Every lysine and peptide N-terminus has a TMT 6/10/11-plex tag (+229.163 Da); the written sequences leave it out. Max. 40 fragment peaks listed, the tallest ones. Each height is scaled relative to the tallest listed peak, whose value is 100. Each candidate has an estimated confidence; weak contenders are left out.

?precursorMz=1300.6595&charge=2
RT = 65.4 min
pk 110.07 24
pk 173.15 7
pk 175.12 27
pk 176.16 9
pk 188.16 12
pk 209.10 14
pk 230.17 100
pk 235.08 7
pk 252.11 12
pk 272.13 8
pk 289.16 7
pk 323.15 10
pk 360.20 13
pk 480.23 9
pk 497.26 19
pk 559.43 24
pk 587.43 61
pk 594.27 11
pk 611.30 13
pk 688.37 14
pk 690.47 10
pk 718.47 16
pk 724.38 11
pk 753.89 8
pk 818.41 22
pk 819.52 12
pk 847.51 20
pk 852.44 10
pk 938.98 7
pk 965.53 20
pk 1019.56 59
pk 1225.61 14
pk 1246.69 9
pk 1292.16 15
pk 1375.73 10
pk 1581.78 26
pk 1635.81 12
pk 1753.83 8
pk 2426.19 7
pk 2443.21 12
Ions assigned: immonium H (110.07); y1 (175.12); int. HA (209.10); tag ion (230.17); int. NH (252.11); y2-NH3 (272.13); y2 (289.16); int. NHA (323.15); y3 (360.20); y4-NH3 (480.23); y4 (497.26); a1 (559.43); b1 (587.43); y5-NH3 (594.27); y5 (611.30); a2 (690.47); b2 (718.47); y6 (724.38); b9²⁺ (753.89); b10²⁺ (818.41); a3 (819.52); b3 (847.51); y7 (852.44); b12²⁺ (938.98); y8 (965.53); b5 (1019.56); y10 (1225.61); b7 (1246.69); precursor-NH3²⁺ (1292.16); b8 (1375.73); y13 (1581.78); b10 (1635.81); y15 (1753.83)
Candidates: {"KMEGDLNEMEIQLNHANR": "99%"}
PTMs: only the fixed ones
Monoisotopic mass: 2599.3252 Da
Precursor error: -8.0 ppm
Matched intensity: 90%
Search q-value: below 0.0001
Precursor neutral mass: 2599.304 Da

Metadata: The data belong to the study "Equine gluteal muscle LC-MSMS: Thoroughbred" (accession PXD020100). The sample was prepared from Equus caballus. The sample: strain: Thoroughbred; material: gluteus medius muscle; mixed groups: 5 RER-susceptible and 5 control horses in one TMT11 multiplex. The peptides come from proteins digested with trypsin. Run on Q Exactive HF.